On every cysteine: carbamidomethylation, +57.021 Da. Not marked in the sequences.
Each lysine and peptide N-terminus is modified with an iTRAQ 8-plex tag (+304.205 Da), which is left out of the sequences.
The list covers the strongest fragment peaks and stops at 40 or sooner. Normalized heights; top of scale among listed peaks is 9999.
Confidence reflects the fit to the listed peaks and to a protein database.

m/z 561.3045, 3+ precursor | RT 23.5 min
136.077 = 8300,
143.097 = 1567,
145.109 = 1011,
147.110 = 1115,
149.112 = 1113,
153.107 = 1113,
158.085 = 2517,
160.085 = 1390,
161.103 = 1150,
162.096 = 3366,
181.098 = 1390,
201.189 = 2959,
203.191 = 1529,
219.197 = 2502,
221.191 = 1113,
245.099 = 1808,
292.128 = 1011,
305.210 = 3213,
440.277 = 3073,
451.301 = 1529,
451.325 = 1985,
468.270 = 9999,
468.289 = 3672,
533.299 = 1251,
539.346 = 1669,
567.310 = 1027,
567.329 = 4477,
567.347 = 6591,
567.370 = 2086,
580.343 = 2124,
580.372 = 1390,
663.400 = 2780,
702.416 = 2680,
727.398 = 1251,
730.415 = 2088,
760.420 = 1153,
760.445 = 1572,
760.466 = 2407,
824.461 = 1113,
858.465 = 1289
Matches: {"YVYQPM[+15.9949]EK": "99%"}
Modified residues: oxidation on M6
Precursor error: -5.3 ppm
Cleavages seen: 6 of 7
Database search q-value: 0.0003
Protein match: Coatomer subunit delta (ARCN1, A0ABI8ACA0)
Location: 33-40
Order taken from the database: M6-E7
Assigned peaks: 136.077 is imm(Y), 292.128 is int(YQ), 440.277 is a1, 451.325 is y1, 468.270 is b1, 539.346 is a2, 567.347 is b2, 663.400 is y3-CH4SO, 702.416 is a3, 727.398 is y3, 730.415 is b3, 824.461 is y4, 858.465 is b4

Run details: The sample derives from Felis catus. Peptides were generated by digestion with trypsin. The instrument was TripleTOF 5600.